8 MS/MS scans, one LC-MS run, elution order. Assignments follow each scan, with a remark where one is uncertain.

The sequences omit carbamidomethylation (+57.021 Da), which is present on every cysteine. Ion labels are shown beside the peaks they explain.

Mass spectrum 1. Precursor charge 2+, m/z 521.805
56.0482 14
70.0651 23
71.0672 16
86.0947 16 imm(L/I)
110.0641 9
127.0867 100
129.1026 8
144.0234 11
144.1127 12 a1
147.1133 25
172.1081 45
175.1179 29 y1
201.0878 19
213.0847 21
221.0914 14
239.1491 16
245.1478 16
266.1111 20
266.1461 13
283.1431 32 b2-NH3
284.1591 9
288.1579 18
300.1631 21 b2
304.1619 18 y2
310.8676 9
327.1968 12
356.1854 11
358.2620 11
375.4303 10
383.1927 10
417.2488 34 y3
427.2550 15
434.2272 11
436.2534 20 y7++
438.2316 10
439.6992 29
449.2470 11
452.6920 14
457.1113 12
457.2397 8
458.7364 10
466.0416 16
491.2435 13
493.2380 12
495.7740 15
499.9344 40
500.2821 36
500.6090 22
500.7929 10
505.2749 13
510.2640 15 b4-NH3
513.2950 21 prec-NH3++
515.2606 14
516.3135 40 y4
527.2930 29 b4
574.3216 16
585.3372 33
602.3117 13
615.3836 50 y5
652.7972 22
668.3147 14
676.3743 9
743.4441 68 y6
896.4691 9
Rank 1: K[Carbamyl]QQVVIER
Probability correct: 70%
Runners-up: [Carbamyl]-KQQVVIER - 15%

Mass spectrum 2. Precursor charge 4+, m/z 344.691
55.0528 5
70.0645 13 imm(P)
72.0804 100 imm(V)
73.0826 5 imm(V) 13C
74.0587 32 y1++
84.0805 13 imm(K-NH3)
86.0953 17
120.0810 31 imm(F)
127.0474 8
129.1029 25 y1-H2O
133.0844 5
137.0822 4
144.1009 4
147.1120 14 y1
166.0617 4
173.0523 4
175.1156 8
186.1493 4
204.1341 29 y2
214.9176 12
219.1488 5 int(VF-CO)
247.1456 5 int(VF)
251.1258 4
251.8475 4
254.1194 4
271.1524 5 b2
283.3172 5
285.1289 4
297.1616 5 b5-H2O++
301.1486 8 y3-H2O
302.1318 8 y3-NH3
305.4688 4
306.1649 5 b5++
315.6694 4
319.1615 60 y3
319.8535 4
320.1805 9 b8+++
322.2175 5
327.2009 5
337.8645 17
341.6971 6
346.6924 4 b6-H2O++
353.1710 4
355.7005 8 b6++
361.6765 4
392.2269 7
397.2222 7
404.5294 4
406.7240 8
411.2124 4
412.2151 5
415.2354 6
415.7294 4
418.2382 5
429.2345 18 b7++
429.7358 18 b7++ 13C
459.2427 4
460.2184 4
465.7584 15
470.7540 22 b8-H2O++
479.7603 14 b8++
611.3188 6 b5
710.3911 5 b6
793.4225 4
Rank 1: NRKPDVFTVN[Deamidated]GK
Probability correct: 90%
Mods: deamidation on N10
Protein match: Membrane protein (aniA, I3R6M2)
Location: 243-254

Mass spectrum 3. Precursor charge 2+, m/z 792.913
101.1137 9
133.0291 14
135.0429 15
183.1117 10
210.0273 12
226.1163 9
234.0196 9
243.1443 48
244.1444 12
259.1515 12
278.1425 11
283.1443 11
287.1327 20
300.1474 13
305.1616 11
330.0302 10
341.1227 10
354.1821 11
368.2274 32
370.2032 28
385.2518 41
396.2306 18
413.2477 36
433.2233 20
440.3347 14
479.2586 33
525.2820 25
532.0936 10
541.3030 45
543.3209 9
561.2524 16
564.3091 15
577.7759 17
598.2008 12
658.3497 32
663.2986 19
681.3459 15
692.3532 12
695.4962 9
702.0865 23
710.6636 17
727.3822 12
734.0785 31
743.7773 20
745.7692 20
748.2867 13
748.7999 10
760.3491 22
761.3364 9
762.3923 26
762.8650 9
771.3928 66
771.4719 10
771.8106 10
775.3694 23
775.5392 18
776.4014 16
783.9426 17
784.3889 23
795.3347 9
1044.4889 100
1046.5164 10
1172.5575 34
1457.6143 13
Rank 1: no reliable match

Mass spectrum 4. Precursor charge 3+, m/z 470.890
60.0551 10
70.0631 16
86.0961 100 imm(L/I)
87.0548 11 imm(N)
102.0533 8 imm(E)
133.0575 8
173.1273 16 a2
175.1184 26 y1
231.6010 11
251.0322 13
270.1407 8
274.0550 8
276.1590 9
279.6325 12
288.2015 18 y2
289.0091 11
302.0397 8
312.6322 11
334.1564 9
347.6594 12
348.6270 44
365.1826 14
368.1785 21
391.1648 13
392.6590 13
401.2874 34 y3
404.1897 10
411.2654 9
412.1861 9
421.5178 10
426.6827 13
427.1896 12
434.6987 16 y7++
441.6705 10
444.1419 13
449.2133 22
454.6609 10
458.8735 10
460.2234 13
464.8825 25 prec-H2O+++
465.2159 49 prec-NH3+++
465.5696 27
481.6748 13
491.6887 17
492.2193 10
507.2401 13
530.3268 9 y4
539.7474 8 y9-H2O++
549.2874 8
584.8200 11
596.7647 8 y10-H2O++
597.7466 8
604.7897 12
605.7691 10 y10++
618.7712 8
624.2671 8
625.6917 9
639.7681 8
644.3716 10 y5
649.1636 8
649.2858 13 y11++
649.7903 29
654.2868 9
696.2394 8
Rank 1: LSNLDDANEIIR and a calcium ion in place of two protons (+37.947 Da), position not fixed by the fragments
Probability correct: 90%
Protein match: ABC transporter substrate-binding protein (oppA, I3R270)
Location: 233-244

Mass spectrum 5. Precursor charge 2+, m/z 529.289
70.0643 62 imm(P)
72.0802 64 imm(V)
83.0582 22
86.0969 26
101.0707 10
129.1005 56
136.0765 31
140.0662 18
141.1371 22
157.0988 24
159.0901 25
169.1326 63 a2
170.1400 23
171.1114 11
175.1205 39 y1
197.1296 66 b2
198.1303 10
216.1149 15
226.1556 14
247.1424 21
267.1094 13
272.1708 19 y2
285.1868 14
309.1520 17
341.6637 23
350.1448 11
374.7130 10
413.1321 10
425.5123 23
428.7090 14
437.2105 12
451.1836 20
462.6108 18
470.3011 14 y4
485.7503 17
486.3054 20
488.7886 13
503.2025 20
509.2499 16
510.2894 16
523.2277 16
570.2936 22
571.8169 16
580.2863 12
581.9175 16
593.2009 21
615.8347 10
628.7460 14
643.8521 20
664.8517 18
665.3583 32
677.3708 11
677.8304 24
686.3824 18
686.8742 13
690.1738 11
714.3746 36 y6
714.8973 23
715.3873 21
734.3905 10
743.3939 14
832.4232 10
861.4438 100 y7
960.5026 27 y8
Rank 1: PVFDEVVPR
Probability correct: 99%
Mods: none
Protein match: Phosphodiesterase (HFX_1589, I3R4Y5)
Location: 404-412

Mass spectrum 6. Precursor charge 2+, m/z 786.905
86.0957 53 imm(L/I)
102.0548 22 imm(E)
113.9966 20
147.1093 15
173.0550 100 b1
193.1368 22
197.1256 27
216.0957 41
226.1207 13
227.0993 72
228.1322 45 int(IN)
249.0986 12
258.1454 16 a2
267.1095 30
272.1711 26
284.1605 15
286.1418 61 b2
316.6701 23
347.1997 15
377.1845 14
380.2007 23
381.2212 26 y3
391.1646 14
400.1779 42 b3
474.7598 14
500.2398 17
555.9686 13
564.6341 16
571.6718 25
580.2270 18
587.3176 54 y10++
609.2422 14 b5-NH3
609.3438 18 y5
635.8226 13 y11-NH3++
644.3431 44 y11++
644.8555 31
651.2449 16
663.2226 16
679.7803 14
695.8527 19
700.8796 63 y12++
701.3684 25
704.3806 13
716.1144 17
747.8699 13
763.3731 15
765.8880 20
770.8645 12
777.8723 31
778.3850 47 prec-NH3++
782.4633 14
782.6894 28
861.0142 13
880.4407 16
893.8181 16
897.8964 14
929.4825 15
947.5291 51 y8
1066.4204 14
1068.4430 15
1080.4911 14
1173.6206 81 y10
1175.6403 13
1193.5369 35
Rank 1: [Carbamyl]-EINPEPQLDIHPK
Probability correct: 90%
Mods: carbamylation on the N-terminus
Protein match: Dimethyl sulfoxide reductase (dmsA, I3R6N6)
Location: 710-722

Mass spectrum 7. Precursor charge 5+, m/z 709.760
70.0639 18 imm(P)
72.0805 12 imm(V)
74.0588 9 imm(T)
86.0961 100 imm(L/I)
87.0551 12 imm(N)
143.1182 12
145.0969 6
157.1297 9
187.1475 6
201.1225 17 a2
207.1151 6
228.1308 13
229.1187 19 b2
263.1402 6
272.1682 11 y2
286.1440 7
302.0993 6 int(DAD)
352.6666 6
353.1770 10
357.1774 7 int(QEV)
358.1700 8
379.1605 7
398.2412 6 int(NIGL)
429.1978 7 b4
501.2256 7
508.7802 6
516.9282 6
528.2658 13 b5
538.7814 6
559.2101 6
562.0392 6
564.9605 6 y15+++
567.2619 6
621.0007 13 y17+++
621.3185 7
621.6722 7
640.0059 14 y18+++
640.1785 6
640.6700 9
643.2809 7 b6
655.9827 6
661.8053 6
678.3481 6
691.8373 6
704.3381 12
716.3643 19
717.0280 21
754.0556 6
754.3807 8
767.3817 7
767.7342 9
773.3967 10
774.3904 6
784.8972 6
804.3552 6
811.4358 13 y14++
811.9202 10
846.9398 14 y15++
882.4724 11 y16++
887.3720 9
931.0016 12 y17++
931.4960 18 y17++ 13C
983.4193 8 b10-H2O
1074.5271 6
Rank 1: VEEAVDADATNIGLNNGPAAGQEVEHVHAHIIPR isolated at M+1
Probability correct: 60%
Runners-up: VEEAVDADATNIGLNN[Deamidated]GPAAGQEVEHVHAHIIPR - 20%; VEEAVDADATN[Deamidated]IGLNNGPAAGQEVEHVHAHIIPR - 5%
Protein match: HIT family hydrolase (hit, I3R165)
Location: 72-105

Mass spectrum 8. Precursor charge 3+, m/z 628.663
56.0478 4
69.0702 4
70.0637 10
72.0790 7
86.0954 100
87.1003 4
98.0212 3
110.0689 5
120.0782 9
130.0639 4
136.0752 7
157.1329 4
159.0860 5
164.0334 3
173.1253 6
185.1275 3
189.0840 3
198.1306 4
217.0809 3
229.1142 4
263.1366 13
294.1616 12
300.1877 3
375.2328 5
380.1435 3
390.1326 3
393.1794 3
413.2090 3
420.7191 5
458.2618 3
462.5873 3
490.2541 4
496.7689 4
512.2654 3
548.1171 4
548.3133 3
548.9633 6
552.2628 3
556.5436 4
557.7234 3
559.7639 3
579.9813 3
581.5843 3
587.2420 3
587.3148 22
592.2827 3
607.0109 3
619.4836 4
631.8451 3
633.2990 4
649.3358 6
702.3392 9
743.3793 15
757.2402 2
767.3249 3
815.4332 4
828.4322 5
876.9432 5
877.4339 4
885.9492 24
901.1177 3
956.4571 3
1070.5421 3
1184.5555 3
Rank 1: none found

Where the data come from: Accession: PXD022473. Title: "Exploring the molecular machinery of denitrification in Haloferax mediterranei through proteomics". The sample was sourced from Haloferax mediterranei ATCC 33500. Conditions of this sample: strain: R-4 (ATCC 33500); material: membrane fraction (detergent micelles); genotype: wild type; treatment: anaerobic with 50 mM nitrate (denitrifying); time: 6 days anaerobic incubation; medium: 20% salt water with 0.5% yeast extract; extract: Triton X-100 solubilised membrane proteins; method: reversed-phase peptide LC, positive ESI QTOF, Auto MS/MS. Protease used: trypsin. Precursor fragmentation: CID.